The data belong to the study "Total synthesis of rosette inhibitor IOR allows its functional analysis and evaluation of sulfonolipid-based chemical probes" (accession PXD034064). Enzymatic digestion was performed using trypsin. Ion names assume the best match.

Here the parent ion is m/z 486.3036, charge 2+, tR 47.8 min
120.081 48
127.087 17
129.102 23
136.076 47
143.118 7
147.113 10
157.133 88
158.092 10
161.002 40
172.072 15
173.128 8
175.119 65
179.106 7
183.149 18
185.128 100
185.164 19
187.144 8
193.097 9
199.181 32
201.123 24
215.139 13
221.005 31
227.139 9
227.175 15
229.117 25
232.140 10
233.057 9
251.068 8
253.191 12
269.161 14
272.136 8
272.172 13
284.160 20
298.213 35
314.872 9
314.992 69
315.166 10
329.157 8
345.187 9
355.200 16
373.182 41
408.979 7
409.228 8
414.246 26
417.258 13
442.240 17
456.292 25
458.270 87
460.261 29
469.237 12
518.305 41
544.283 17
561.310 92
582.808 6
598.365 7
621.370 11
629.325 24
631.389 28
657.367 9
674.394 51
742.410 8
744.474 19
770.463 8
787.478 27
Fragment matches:
a2 157.13
y1-NH3 158.09
y1 175.12
b2 185.13
y2 232.14
b3 298.21
y4 460.26
y5-NH3 544.28
y5 561.31
y6-NH3 657.37
y6 674.39
y7 787.48
Hits:
* ALLLTGK[+43.0058]GR [85%]
* another sequence or form [15%]
PTMs: carbamylation on K7
Theoretical neutral mass: 970.5924 Da
Intensity explained: 34%
Bonds covered: 6 of 8
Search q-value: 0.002
Protein: UBA domain-containing protein (PTSG_01918, F2TZC1)